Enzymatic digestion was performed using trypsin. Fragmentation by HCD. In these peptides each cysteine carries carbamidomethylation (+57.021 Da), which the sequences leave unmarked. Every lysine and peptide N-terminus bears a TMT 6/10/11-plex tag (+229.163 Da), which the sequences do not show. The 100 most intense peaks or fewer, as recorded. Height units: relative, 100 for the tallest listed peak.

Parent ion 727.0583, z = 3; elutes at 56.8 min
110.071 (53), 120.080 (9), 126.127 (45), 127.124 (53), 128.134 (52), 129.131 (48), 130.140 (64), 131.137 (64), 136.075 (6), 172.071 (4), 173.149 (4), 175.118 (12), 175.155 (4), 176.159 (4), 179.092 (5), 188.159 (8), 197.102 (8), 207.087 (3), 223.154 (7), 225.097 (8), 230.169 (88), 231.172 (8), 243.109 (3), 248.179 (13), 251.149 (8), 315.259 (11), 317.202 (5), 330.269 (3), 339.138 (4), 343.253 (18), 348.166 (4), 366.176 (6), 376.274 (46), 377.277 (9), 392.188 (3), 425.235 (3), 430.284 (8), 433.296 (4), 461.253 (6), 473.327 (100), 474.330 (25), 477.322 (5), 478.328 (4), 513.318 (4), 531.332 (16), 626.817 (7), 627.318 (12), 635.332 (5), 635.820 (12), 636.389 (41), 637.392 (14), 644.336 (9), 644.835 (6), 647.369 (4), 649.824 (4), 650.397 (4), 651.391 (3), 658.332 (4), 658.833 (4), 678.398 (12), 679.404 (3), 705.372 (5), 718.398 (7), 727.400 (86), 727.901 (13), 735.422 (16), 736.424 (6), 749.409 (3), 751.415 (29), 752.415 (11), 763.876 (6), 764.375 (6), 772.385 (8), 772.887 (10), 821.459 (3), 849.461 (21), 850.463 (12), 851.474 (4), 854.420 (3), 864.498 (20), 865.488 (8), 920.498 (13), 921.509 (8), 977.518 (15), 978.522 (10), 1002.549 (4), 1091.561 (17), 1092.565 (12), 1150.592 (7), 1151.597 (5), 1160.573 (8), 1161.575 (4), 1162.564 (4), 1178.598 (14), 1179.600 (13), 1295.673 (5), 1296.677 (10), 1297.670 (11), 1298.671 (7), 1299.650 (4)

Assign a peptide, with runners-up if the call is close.
LSTFGNAGNSHLDYPK
Posterior probability: 0.99

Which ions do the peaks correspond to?
mz,ion
376.27,y1
473.33,y2
636.39,y3
751.42,y4
864.50,y5
343.25,b1
430.28,b2
531.33,b3
678.40,b4
735.42,b5
849.46,b6
920.50,b7
977.52,b8
1091.56,b9
1178.60,b10
658.33,b11++
772.39,b13++
513.32,b3-H2O
1160.57,b10-H2O
649.82,b11-NH3++
763.88,b13-NH3++
315.26,a1
172.07,internal GN
197.10,internal SH-CO
207.09,internal SH-H2O
223.15,internal HL-CO
225.10,internal SH
243.11,internal GNA
251.15,internal HL
339.14,internal NSH
366.18,internal HLD
110.07,H immonium
120.08,F immonium
136.08,Y immonium
230.17,cleaved tag
126.13,reporter ion
127.12,reporter ion
128.13,reporter ion
129.13,reporter ion
130.14,reporter ion
131.14,reporter ion
231.17,cleaved tag 13C
377.28,y1 13C
474.33,y2 13C
637.39,y3 13C
658.83,b11++ 13C
679.40,b4 13C
736.42,b5 13C
752.42,y4 13C
764.38,b13-NH3++ 13C
772.89,b13++ 13C
850.46,b6 13C
921.51,b7 13C
978.52,b8 13C
1092.57,b9 13C
1161.58,b10-H2O 13C
1179.60,b10 13C

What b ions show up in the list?
b1, b2, b3, b4, b5, b6, b7, b8, b9, b10, b11 and b13.